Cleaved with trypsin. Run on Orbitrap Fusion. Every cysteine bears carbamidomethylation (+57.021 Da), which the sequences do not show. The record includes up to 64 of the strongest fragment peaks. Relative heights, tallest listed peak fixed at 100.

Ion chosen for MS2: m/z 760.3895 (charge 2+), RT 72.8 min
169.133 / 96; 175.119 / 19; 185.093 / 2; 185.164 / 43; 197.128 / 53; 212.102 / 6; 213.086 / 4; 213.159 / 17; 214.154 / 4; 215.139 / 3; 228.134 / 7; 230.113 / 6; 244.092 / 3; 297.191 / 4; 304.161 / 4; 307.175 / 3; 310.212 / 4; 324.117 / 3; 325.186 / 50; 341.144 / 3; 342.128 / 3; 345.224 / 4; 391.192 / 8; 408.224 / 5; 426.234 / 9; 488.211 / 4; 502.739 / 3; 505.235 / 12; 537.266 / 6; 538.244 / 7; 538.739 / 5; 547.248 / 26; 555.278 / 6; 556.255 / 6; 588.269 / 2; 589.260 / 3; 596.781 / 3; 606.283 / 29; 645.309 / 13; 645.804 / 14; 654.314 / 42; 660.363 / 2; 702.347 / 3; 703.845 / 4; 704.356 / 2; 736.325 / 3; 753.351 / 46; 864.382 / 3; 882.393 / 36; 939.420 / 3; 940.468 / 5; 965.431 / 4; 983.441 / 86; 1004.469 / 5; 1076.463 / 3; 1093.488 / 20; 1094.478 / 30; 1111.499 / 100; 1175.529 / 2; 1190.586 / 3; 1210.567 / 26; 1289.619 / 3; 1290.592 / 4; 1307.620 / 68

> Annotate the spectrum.
175.119,y1 +R
304.161,y2 +E
391.192,y3 +S
505.235,y4 +N
606.283,y5 +T
753.351,y6 +F
882.393,y7 +E
983.441,y8 +T
1111.499,y9 +Q
556.255,y9^2
1210.567,y10 +V
1307.620,y11 +P
654.314,y11^2
703.845,y12^2 +V
213.159,b2 +IV
310.212,b3 +P
488.211,y4-NH3
588.269,y5-H2O
589.260,y5-NH3
736.325,y6-NH3
864.382,y7-H2O
965.431,y8-H2O
1093.488,y9-H2O
1094.478,y9-NH3
547.248,y9-H2O^2
596.781,y10-H2O^2
1289.619,y11-H2O
1290.592,y11-NH3
645.309,y11-H2O^2
645.804,y11-NH3^2
185.164,a2
169.133,internal-VP-CO
197.128,internal-VP
212.102,internal-QT-H2O
228.134,internal-VQ
230.113,internal-QT
325.186,internal-PVQ
426.234,internal-PVQT
555.278,internal-PVQTE
702.347,internal-PVQTEF

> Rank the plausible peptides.
IVPVQTEFTNSER (secure, 99%)

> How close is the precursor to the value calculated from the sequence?
Error -2.2 ppm vs. calculated m/z 760.3912.

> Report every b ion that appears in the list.
b2 and b3.